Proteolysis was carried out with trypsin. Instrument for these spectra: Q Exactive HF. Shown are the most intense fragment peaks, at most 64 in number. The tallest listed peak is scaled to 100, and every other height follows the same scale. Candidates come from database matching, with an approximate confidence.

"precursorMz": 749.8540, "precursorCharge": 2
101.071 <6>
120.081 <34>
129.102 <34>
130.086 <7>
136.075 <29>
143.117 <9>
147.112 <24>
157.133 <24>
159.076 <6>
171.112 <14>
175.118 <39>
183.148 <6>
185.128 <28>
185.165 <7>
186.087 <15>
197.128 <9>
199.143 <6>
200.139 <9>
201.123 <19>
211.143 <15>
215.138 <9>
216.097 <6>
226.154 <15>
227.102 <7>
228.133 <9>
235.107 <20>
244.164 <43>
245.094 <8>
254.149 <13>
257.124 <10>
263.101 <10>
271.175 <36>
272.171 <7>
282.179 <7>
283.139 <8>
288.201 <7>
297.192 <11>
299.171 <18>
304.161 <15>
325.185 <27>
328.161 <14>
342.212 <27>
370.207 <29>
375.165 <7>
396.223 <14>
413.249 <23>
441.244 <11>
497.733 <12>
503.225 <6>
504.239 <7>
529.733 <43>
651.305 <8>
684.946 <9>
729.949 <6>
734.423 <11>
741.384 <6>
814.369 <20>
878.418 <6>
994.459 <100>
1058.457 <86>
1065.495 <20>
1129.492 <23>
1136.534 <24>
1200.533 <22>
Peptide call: AGGLAAPM[Oxidation]YFAEER
Certainty: 0.99
Mods: oxidation on M8 | Formula: C66H99N17O21S | Mass error: +0.8 ppm | Explained intensity: 57% | Backbone bonds with an ion: 9 of 13 | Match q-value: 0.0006 | Observed mass: 1497.693 Da | Order not shown by the fragments: A1-G3, P7-M8, A11-E12
Matched peaks:
101.071 <6> "a2+"
120.081 <34> "imm F"
129.102 <34> "?"
130.086 <7> "?"
136.075 <29> "imm Y"
143.117 <9> "?"
147.112 <24> "?"
157.133 <24> "?"
159.076 <6> "?"
171.112 <14> "?"
175.118 <39> "y1+"
183.148 <6> "?"
185.128 <28> "?"
185.165 <7> "?"
186.087 <15> "b3+"
197.128 <9> "?"
199.143 <6> "?"
200.139 <9> "?"
201.123 <19> "?"
211.143 <15> "?"
215.138 <9> "?"
216.097 <6> "?"
226.154 <15> "?"
227.102 <7> "?"
228.133 <9> "internal GGL"
235.107 <20> "?"
244.164 <43> "?"
245.094 <8> "?"
254.149 <13> "?"
257.124 <10> "?"
263.101 <10> "?"
271.175 <36> "a4+"
272.171 <7> "?"
282.179 <7> "?"
283.139 <8> "?"
288.201 <7> "?"
297.192 <11> "?"
299.171 <18> "b4+"
304.161 <15> "y2+"
325.185 <27> "?"
328.161 <14> "?"
342.212 <27> "a5+"
370.207 <29> "b5+"
375.165 <7> "?"
396.223 <14> "?"
413.249 <23> "a6+"
441.244 <11> "b6+"
497.733 <12> "y8-CH4SO++"
503.225 <6> "?"
504.239 <7> "y4+"
529.733 <43> "y8++"
651.305 <8> "y5+"
684.946 <9> "?"
729.949 <6> "?"
734.423 <11> "?"
741.384 <6> "?"
814.369 <20> "y6+"
878.418 <6> "?"
994.459 <100> "y8-CH4SO+"
1058.457 <86> "y8+"
1065.495 <20> "y9-CH4SO+"
1129.492 <23> "y9+"
1136.534 <24> "y10-CH4SO+"
1200.533 <22> "y10+"